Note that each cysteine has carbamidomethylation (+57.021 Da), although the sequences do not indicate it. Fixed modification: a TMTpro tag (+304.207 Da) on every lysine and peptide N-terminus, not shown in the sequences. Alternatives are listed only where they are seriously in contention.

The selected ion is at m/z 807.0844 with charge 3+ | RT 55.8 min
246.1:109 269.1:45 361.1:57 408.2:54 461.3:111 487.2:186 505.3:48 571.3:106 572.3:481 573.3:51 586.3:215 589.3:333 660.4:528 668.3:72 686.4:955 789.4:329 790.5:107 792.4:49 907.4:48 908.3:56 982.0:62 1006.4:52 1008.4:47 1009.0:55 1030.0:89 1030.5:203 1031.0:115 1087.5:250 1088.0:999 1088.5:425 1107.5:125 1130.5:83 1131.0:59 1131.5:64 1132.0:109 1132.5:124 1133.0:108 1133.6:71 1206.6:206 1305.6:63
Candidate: VEVSAPEGVTQETVGRDDAR (probable)
Mods: only the fixed ones; Calculated monoisotopic mass: 2418.2311 Da; Error: +0.1 ppm; Cleavages seen: 3 of 19; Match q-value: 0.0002; Measured neutral mass: 2418.231 Da
Explained peaks:
246.1 109 y2
269.1 45 ?
361.1 57 y3
408.2 54 ?
461.3 111 ?
487.2 186 ?
505.3 48 a2
571.3 106 ?
572.3 481 ?
573.3 51 ?
586.3 215 ?
589.3 333 ?
660.4 528 ?
668.3 72 ?
686.4 955 ?
789.4 329 ?
790.5 107 ?
792.4 49 ?
907.4 48 ?
908.3 56 ?
982.0 62 ?
1006.4 52 ?
1008.4 47 ?
1009.0 55 y19++
1030.0 89 ?
1030.5 203 b17++
1031.0 115 ?
1087.5 250 ?
1088.0 999 b18++
1088.5 425 ?
1107.5 125 ?
1130.5 83 ?
1131.0 59 ?
1131.5 64 ?
1132.0 109 ?
1132.5 124 ?
1133.0 108 ?
1133.6 71 ?
1206.6 206 ?
1305.6 63 ?

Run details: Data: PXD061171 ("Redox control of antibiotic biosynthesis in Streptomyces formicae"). The sample analysed here came from Streptomyces formicae. Experimental condition: material: whole-cell biomass; medium: SFM agar; time: 5 days growth. Cleaved with trypsin. Mass spectrometer Orbitrap Eclipse, fragmentation CID. Fragment masses are of low resolution, good to about 0.5 m/z.